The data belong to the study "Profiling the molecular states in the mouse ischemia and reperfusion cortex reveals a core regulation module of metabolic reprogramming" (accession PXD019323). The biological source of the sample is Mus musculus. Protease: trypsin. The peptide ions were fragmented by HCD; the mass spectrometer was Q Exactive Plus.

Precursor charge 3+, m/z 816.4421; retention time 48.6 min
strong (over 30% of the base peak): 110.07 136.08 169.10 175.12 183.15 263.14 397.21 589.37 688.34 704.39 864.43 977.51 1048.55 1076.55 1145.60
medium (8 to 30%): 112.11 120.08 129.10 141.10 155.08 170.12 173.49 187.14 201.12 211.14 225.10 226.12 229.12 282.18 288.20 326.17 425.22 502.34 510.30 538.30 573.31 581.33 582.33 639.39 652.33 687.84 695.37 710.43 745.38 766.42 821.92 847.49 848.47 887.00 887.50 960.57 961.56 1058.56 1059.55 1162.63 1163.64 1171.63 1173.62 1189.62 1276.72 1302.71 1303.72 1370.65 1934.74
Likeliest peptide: LDYFLLSHSLLPALC[Carbamidomethyl]DSK[hydroxyisobutyryl]IR, probability 0.90
PTMs: carbamidomethylation on C15 and hydroxyisobutyrylation on K18
Calculated mass: 2446.2930 Da
Precursor mass error: +4.7 ppm
Bonds covered: 13 of 19
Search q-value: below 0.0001
Protein match: DNA repair nuclease/redox regulator APEX1 (Apex1, P28352)
Location: 281-300
Organism: Mus musculus
Fragment matches:
y1 +R: 175.12
y2 +I: 288.20
y3 +K[hydroxyisobutyryl]: 502.34
y4 +S: 589.37
y5 +D: 704.39
y6 +C[Carbamidomethyl]: 864.43
y7 +L: 977.51
y8 +A: 1048.55
y9 +P: 1145.60
y9++: 573.31
b2 +LD: 229.12
b5 +YFL: 652.33
b9: 1076.55
b10 +L: 1189.62
b11 +L: 1302.71
b10-H2O: 1171.63
a2: 201.12
int PA-CO: 141.10
int PA: 169.10
int LP-CO: 183.15
int LP: 211.14
int SH: 225.10
int LPA: 282.18
imm(H): 110.07
imm(F): 120.08
imm(Y): 136.08
b11 isotope: 1303.72